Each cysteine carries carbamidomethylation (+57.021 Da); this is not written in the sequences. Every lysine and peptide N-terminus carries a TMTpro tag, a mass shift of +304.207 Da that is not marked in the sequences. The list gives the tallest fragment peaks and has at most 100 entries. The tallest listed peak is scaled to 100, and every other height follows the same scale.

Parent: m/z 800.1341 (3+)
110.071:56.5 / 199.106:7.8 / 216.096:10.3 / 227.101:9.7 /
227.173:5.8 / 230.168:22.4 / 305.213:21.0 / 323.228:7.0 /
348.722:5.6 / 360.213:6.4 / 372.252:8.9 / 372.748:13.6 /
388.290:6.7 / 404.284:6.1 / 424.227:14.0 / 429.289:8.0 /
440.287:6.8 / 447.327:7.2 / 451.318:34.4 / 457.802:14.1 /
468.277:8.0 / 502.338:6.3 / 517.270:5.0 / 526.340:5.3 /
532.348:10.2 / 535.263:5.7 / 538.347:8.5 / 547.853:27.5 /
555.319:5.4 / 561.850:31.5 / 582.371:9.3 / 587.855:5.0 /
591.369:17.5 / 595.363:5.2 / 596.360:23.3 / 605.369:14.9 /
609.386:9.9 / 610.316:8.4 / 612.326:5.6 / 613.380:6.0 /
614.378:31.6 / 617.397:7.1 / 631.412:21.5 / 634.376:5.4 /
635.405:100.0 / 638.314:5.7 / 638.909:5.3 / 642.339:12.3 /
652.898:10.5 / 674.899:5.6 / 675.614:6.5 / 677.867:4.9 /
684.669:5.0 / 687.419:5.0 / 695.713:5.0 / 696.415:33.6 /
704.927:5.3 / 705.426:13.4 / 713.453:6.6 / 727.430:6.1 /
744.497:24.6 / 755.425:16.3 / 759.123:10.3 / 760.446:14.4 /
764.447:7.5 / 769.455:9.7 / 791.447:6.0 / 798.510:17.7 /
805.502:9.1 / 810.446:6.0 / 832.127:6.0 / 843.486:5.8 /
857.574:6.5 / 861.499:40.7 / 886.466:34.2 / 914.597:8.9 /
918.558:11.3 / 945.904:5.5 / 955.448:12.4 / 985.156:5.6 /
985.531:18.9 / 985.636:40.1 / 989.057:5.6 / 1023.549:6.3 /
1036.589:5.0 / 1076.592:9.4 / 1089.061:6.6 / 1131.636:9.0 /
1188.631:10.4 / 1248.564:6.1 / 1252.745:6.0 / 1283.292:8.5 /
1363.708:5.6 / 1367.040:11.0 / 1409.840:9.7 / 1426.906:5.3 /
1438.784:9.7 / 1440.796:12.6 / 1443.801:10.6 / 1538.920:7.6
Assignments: 451.318: y1 | 538.347: y2 | 635.405: y3 | 764.447: y4 | 861.499: y5 | 1076.592: y7 | 404.284: b1 | 532.348: b2 | 631.412: b3 | 744.497: b4 | 857.574: b5 | 914.597: b6 | 985.636: b7 | 561.850: b8(2+) | 605.369: b9(2+) | 1409.840: b11 | 705.426: b11(2+) | 769.455: b12(2+) | 617.397: y3-18 | 843.486: y5-18 | 989.057: y16-18(2+) | 614.378: b3-17 | 596.360: b9-18(2+) | 652.898: b10-18(2+) | 696.415: b11-18(2+) | 760.446: b12-18(2+) | 199.106: internal PE-28 | 216.096: internal SQ | 227.101: internal PE | 227.173: internal LL | 110.071: imm(H) | 305.213: tag ion
Call: VQVLLGAHSLSQPEPSK (0.99)
Modifications: only the fixed ones | Elemental formula: C95[13C]14H182N24[15N]4O31 | Monoisotopic mass: 2397.3877 Da | Error: -3.0 ppm | Explained intensity: 51% | Bonds covered: 16 of 16 | Precursor neutral mass: 2397.380 Da

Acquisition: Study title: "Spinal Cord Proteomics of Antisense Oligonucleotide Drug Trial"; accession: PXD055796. The sample derives from Homo sapiens. Urea lysis, LysC/trypsin digestion, HLB desalting, TMT labelling with a pooled internal standard per batch, high-pH reversed-phase offline fractionation, nano C18 180-min gradient, data-dependent HCD MS/MS on Orbitrap Astral. Recorded for this sample: run type: fraction series; material: spinal cord tissue; extract: high-pH reversed-phase peptide fraction; fraction: 25. The protein sample was treated with trypsin for digestion. The measurements used Orbitrap Astral as the mass spectrometer and HCD for fragmentation.